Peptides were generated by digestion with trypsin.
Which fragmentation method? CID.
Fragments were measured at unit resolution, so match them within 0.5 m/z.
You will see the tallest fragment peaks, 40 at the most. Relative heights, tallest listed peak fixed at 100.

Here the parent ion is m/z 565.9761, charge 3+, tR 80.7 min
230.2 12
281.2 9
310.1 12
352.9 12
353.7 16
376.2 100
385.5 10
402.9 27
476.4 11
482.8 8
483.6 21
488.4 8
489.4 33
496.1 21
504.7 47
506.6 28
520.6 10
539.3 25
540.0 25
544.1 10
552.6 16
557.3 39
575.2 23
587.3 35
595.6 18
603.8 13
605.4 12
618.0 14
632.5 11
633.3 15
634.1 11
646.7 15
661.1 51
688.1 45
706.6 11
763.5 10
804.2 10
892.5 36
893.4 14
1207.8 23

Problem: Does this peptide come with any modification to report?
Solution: Yes, the peptide is modified: carbamidomethylation on C3 and a TMT 6/10/11-plex tag on K13.

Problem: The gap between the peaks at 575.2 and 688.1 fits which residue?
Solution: The peaks are 112.9 apart, matching leucine or isoleucine (L/I) with residue mass 113.1.

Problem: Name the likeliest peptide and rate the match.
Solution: TEC(cam)ALLGFVTDLK(tmt) [0.99]

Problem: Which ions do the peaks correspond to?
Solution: 376.2 is y1, 402.9 is y5++, 476.4 is y6++, 489.4 is y2, 496.1 is y7-H2O++ or b9++, 504.7 is y7++, 557.3 is b5-H2O, 575.2 is b5, 587.3 is y3-NH3, 618.0 is y9++, 661.1 is b12++, 688.1 is b6, 892.5 is b8, 893.4 is b8 iso1, 1207.8 is b11

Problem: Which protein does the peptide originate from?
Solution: Plasma membrane calcium-transporting ATPase 4 (ATP2B4, P23634), residues 535 to 547.

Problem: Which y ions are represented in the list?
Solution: y1, y2, y5, y6, y7 and y9.

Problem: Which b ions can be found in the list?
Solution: b5, b6, b8, b11 and b12.